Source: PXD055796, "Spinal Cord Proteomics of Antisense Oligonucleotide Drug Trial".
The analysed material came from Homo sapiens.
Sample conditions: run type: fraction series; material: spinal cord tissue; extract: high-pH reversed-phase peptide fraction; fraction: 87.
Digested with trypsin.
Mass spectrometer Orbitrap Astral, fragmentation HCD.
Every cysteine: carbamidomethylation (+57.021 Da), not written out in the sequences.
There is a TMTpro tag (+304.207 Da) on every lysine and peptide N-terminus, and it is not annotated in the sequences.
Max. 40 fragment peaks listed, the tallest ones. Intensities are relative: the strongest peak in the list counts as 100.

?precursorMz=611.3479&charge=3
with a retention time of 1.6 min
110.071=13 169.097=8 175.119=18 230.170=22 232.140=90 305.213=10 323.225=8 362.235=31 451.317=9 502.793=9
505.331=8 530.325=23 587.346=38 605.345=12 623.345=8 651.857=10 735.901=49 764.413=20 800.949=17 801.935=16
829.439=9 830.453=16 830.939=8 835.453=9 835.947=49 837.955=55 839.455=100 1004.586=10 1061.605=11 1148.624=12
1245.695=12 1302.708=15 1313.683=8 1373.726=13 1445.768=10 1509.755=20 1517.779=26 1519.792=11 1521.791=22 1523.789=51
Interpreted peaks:
232.140 → y2
735.901 → y13++
587.346 → b4
362.235 → b1
530.325 → b3
175.119 → y1
800.949 → b12++
1302.708 → y11
1245.695 → y10
605.345 → precursor-H2O+++
1148.624 → y9
1061.605 → y8
1004.586 → y7
305.213 → intact tag
651.857 → y11++
502.793 → y7++
169.097 → internal PA
623.345 → y10++
Interpretation: GPAGPSGPAGKDGR
Conf.: 0.99
Mods: only the fixed ones
Monoisotopic mass: 1831.0197 Da
Mass error: +1.2 ppm
Bonds covered: 8 of 13
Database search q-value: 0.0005
Source protein: Collagen alpha-2(I) chain (COL1A2, P08123)
Neutral mass: 1831.022 Da
Order taken from the database: P2-A3, P8-D12